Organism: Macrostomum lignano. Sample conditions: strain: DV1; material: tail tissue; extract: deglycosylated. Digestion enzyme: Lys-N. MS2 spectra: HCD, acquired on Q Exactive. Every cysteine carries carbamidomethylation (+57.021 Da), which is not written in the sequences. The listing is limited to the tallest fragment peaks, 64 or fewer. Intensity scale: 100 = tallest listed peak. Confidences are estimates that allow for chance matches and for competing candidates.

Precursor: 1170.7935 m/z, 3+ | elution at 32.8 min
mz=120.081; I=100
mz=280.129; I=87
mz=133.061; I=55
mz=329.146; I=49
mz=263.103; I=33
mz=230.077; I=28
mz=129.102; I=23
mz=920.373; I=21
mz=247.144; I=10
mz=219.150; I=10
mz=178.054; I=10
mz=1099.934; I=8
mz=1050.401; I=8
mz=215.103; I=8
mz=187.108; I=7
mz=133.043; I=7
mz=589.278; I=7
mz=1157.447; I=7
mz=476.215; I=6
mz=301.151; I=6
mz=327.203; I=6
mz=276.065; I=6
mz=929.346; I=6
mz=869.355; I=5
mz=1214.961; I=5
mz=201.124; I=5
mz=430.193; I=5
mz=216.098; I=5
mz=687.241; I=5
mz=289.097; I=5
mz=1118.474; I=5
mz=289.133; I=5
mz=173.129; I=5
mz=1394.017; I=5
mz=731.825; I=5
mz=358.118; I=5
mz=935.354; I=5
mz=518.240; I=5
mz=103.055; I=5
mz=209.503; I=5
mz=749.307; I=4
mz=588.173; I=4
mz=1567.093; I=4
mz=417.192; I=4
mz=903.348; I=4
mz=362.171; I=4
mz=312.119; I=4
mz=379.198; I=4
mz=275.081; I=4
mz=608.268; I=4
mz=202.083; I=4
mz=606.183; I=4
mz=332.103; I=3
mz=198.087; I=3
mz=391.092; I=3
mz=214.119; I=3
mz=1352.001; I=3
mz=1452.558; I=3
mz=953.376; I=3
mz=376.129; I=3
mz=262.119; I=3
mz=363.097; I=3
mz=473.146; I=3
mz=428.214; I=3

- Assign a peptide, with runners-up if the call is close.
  {"KCGATACGNPTKTDCDSCDVDDCNTVNDVFN": 0.99}

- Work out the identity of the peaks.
  120.081 is imm F; 133.043 is imm C(cam); 133.061 is y1; 173.129 is TV-CO internal; 187.108 is DV-CO internal; 198.087 is NT-H2O internal; 201.124 is TV internal; 202.083 is ND-CO internal; 214.119 is VN internal; 215.103 is DV internal; 216.098 is NT internal; 219.150 is VF-CO internal; 230.077 is ND internal; 247.144 is VF internal; 262.119 is y2-H2O; 263.103 is y2-NH3; 275.081 is CN internal; 276.065 is DC internal; 280.129 is y2; 289.097 is CGA internal; 289.133 is b2; 301.151 is GATA internal; 327.203 is PTK internal; 329.146 is VND internal; 332.103 is CGN internal; 358.118 is CNT-H2O internal; 362.171 is y3-NH3; 363.097 is CDS internal; 376.129 is CNT internal; 379.198 is y3; 391.092 is DCD internal; 417.192 is b4; 428.214 is VNDV internal; 430.193 is TVND internal; 476.215 is y4-H2O; 518.240 is b5; 589.278 is b6; 608.268 is y5; 731.825 is b14^2; 749.307 is b7; 869.355 is b16^2; 903.348 is b9-NH3; 920.373 is b9; 1050.401 is b19^2; 1099.934 is b20^2; 1118.474 is b11; 1157.447 is b21^2; 1214.961 is b22^2; 1352.001 is b24^2; 1394.017 is b25-NH3^2; 1452.558 is y25-H2O^2

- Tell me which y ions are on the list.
  y1, y2, y3 and y5.

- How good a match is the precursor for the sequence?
  Calculated m/z: 1170.7917; error: +1.5 ppm.